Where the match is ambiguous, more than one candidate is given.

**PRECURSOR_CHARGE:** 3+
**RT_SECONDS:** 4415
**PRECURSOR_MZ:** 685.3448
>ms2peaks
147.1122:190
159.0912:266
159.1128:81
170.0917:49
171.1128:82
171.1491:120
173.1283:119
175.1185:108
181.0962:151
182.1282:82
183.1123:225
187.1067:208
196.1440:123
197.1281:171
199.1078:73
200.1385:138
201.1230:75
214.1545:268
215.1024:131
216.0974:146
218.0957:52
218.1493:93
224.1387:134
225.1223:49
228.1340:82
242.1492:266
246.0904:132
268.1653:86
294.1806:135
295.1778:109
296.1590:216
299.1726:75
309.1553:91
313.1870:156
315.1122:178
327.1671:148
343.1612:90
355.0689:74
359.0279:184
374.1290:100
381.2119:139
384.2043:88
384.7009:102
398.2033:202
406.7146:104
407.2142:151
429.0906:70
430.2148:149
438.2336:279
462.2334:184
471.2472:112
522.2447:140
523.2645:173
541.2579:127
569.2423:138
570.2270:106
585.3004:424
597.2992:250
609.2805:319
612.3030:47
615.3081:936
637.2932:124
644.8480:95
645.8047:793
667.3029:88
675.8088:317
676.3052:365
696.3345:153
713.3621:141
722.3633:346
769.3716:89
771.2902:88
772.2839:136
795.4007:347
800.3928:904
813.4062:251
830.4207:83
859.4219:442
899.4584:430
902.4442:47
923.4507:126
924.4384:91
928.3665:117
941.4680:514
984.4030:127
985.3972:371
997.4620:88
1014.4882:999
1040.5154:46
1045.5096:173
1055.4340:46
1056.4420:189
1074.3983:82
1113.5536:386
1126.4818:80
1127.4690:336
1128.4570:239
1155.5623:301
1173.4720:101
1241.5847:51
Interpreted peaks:
- 147.11: y1
- 294.18: y2
- 381.21: y3
- 438.23: y4
- 585.30: y5
- 713.36: y6
- 800.39: y7
- 899.46: y8
- 1014.49: y9
- 1113.55: y10
- 615.31: b7
- 813.41: b9
- 941.47: b10
- 1155.56: b12
- 696.33: y6-17
- 997.46: y9-17
- 612.30: y11-18(2+)
- 597.30: b7-18
- 795.40: b9-18
- 398.20: b9-18(2+)
- 923.45: b10-18
- 924.44: b10-17
- 462.23: b10-18(2+)
- 159.11: internal VS-28
- 171.11: internal LG
- 181.10: internal PT-18
- 187.11: internal VS
- 199.11: internal PT
- 200.14: internal QV-28
- 215.10: internal VD
- 216.10: internal SQ
- 228.13: internal QV
- 309.16: internal PTQ-18
- 327.17: internal PTQ
- 343.16: internal QVD
- 541.26: internal PTQVD
Ranking:
- KLGGDGSPTQVDVSQFGSFK (high)
Elemental formula: C90H140N24O31; Theoretical neutral mass: 2053.0116 Da; Error: +0.5 ppm; Explained intensity: 47%; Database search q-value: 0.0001; Measured neutral mass: 2053.013 Da; Stretches of unproven order: K1-S7, P8-T9

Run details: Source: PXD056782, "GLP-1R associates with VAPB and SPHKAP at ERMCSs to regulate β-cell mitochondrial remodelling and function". Source organism: Rattus norvegicus. The study asks how the activated GLP-1 receptor in pancreatic beta cells links to mitochondrial remodelling. Anti-FLAG co-immunoprecipitates from rat INS-1 832/3 cells stably expressing SNAP/FLAG-tagged human GLP-1R were analysed by label-free LC-MS/MS to define receptor interactors under vehicle versus brief agonist stimulation. Proteins were cut into peptides with trypsin. Setup: Q Exactive, HCD.